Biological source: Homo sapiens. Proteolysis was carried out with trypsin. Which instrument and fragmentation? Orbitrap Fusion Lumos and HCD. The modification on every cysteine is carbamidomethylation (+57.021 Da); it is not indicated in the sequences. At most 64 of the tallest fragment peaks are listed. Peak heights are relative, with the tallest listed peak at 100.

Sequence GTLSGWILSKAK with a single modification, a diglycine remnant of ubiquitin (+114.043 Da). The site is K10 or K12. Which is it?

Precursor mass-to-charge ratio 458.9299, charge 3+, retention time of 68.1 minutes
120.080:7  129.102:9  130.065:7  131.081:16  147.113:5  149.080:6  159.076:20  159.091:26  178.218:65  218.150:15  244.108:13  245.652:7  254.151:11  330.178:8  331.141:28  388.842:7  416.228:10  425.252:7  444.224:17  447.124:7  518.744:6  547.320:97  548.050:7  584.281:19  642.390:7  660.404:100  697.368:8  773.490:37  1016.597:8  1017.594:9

y1+ at 147.113 and y2+ at 218.150 can be explained by K10 but not by K12. The modification sits at K10, so the peptide is GTLSGWILSK[GG]AK.

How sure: 99%
Interpreted peaks:
147.113  y1+
218.150  y2+
547.320  y4+
660.404  y5+
773.490  y6+
1016.597  y8+
159.076  b2+
129.102  y1-H2O+
642.390  y5-H2O+
254.151  b3-H2O+
584.281  b6-H2O+
697.368  b7-H2O+
131.081  a2+
244.108  internal-GW
330.178  internal-SK[GG]
331.141  internal-SGW
444.224  internal-LSGW
159.091  Imm-W
1017.594  y8+ isotope